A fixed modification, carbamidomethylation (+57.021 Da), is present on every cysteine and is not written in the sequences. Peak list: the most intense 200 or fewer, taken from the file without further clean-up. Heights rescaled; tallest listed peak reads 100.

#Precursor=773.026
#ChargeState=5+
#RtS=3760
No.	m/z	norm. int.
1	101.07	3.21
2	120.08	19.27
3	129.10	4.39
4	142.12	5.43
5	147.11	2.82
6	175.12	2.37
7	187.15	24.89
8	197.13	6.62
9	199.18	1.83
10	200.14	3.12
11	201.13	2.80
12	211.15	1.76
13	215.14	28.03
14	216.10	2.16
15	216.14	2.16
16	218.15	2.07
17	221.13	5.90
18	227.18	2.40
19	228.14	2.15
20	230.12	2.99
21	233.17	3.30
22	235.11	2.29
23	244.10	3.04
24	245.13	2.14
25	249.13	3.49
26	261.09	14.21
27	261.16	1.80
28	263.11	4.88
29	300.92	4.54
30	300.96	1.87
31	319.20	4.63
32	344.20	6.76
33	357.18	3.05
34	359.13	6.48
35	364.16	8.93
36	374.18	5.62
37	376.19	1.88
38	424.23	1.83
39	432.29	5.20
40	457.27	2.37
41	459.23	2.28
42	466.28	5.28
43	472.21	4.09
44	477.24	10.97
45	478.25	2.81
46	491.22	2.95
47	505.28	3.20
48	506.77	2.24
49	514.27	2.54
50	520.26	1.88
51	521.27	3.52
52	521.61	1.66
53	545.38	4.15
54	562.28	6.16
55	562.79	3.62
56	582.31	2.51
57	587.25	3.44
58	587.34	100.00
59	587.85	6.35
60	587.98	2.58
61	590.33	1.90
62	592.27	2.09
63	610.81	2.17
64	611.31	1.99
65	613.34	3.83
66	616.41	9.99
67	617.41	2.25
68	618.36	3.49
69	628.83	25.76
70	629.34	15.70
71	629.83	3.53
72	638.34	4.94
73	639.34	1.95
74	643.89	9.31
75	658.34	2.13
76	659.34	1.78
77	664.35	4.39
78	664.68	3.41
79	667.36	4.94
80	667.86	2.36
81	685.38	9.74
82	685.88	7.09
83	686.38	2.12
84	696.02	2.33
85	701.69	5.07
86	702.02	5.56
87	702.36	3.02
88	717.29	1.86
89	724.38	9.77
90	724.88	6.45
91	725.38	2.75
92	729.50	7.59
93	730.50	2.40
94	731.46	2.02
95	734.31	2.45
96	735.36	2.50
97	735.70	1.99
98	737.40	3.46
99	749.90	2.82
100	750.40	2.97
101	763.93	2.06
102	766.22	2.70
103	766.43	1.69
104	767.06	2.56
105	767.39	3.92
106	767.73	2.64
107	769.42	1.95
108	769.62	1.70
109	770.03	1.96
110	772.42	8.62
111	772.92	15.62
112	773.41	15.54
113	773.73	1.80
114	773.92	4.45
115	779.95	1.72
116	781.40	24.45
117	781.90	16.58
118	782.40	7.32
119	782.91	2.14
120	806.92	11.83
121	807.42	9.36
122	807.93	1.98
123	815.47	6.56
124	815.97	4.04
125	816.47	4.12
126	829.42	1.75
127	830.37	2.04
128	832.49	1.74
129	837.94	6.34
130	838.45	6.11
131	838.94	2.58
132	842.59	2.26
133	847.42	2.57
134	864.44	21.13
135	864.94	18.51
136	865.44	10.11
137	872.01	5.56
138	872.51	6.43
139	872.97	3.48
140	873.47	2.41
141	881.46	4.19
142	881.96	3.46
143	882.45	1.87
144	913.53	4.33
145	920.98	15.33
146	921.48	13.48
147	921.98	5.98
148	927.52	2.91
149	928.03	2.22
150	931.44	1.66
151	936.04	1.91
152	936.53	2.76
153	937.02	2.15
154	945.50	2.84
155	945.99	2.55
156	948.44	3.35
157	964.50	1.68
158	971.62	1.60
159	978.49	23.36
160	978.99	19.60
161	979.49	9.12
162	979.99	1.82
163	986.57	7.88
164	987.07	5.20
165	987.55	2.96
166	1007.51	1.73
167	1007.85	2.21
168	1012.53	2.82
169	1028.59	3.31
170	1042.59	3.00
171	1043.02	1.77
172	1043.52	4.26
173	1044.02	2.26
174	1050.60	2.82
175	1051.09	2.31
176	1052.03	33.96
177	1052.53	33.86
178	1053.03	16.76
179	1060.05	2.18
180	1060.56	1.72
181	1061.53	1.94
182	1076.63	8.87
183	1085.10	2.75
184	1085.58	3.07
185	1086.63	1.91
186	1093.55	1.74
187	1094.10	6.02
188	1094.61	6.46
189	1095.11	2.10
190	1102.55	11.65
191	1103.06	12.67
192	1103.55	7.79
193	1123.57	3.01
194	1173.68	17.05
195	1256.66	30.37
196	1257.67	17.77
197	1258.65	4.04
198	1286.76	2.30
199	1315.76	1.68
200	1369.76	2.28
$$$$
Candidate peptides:
  IREDVPHFEPLNNLSQTQLADKTQDELLAILTAK | firm
PTMs: none | Matched intensity: 24% | Cleavages seen: 25 of 33 | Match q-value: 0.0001 | Measured neutral mass: 3860.094 Da
What each peak is:
147.11 → y(1) +K
218.15 → y(2) +A
319.20 → y(3) +T
432.29 → y(4) +L
545.38 → y(5) +I
616.41 → y(6) +A
729.50 → y(7) +L
842.59 → y(8) +L
971.62 → y(9) +E
1315.76 → y(12) +TQD
779.95 → y(14)++ +DK
815.47 → y(15)++ +A
872.01 → y(16)++ +L
936.04 → y(17)++ +Q
986.57 → y(18)++ +T
1050.60 → y(19)++ +Q
1094.10 → y(20)++ +S
1369.76 → y(25)++
514.27 → b(4)
613.34 → b(5) +V
424.23 → b(7)++ +PH
1123.57 → b(9) +FE
562.28 → b(9)++
610.81 → b(10)++ +P
667.36 → b(11)++ +L
724.38 → b(12)++ +N
781.40 → b(13)++ +N
521.27 → b(13)+++
837.94 → b(14)++ +L
881.46 → b(15)++ +S
587.98 → b(15)+++
945.50 → b(16)++ +Q
664.35 → b(17)+++ +T
1060.05 → b(18)++ +Q
129.10 → y(1)-H2O
200.14 → y(2)-H2O
201.13 → y(2)-NH3
927.52 → y(17)-NH3++
1085.10 → y(20)-H2O++
249.13 → b(4)-NH3++
658.34 → b(11)-H2O++
829.42 → b(14)-NH3++
769.42 → precursor-H2O^5
769.62 → precursor-NH3^5
101.07 → Q immonium
120.08 → F immonium
521.61 → b(13)+++ iso1
611.31 → b(10)++ iso1
617.41 → y(6) iso1
667.86 → b(11)++ iso1
724.88 → b(12)++ iso1
725.38 → b(12)++ iso2
730.50 → y(7) iso1
781.90 → b(13)++ iso1
782.40 → b(13)++ iso2
782.91 → b(13)++ iso3
815.97 → y(15)++ iso1
816.47 → y(15)++ iso2
838.45 → b(14)++ iso1
838.94 → b(14)++ iso2
872.51 → y(16)++ iso1
881.96 → b(15)++ iso1
928.03 → y(17)-NH3++ iso1
945.99 → b(16)++ iso1
987.07 → y(18)++ iso1
1094.61 → y(20)++ iso1
1095.11 → y(20)++ iso2
Probable second peptide in the scan: ITFDLDNEIPFFQVGDKYR/3 at m/z 773.07, with y(1) 175.12, b(2) 215.14, y(3) 466.28, b(4) 477.24, b(5) 590.33, y(5) 638.34, y(6) 737.40, y(8) 1012.53, b(9) 1061.53, y(10) 1256.66

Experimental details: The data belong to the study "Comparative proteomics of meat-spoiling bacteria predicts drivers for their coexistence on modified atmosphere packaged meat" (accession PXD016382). Recorded for this sample: material: bacterial cells; medium: meat simulation medium; time: exponential growth phase. The peptides come from proteins digested with trypsin. Instrument: Q Exactive HF-X; fragmentation: HCD.